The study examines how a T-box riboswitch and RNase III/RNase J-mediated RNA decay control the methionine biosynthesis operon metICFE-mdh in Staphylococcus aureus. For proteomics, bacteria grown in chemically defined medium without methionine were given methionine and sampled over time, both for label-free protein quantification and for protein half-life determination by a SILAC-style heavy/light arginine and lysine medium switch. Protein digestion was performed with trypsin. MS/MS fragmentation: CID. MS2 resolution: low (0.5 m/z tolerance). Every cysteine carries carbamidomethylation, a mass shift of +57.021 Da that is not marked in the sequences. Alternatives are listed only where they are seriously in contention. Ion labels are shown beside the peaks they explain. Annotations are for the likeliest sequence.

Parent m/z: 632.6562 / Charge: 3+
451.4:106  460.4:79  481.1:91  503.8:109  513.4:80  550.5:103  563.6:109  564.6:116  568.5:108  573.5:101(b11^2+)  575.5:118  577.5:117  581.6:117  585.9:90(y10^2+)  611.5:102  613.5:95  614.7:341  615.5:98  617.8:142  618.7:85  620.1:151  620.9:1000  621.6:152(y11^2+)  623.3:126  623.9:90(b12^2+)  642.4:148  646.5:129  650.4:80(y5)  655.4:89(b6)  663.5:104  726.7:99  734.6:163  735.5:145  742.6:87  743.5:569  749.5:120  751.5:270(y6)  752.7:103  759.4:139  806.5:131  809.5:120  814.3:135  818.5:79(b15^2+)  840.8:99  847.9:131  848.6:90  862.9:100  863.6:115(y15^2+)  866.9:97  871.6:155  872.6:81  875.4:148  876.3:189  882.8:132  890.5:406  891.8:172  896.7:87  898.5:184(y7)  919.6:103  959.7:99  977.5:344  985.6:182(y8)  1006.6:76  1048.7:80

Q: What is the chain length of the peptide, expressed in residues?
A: 17 residues.

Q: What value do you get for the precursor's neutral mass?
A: 1894.947 Da, the result of (m/z minus 1.00728) times 3.

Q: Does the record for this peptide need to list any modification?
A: Yes; oxidation on M14.

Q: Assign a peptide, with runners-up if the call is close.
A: IGKDQIANASFTEM[Oxidation]LNK 0.99

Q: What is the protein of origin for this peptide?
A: Foldase protein PrsA (prsA, A6QI23), residues 50 to 66.

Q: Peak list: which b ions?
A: b6, b11, b12 and b15.

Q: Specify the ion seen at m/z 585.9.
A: Peak m/z 585.9 -> y10^2+: the last 10 residues (NASFTEMLNK), charge 2+.

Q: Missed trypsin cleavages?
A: n = 1; after K3.